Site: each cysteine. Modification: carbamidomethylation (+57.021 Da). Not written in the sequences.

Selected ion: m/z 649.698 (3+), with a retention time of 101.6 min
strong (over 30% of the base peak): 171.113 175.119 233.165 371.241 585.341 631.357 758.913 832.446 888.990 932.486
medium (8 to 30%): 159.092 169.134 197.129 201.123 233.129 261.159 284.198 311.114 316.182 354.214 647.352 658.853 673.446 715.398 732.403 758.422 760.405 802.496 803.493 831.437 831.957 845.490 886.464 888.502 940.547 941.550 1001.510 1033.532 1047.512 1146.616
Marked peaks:
  832.446 y14++
  171.113 b2
  888.990 y15++
  631.357 y5
  758.913 y13++
  932.486 y8
  175.119 y1
  585.341 b11-H2O++
  233.165 internal-LF-CO
  371.241 y3
  284.198 b3
  354.214 y3-NH3
  1047.512 y9
  261.159 internal-LF
  201.123 internal-SI
  760.405 y6
  316.182 y5++
  715.398 y12++
  169.134 internal-PV-CO
  831.437 y7
  197.129 internal-PV
Proposed peptide: AVLFSILRN[Deamidated]TAEPYPVR
Confidence in the match: very high, 98%
Elemental formula: C90H143N23O25
Intensity explained: 74%
Backbone bonds with an ion: 11 of 16
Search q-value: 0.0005
Neutral mass: 1946.072 Da
Residues whose order the peaks leave open: A1-V2, I6-R8, P13-Y14, P15-V16

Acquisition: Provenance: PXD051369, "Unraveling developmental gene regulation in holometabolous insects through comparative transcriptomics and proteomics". Biological source: Bombyx mori. Experimental condition: material: whole animal; time: egg, freshly laid (white); stage: egg. Enzyme: trypsin. Fragment spectra were generated by HCD and measured on Orbitrap Exploris 480.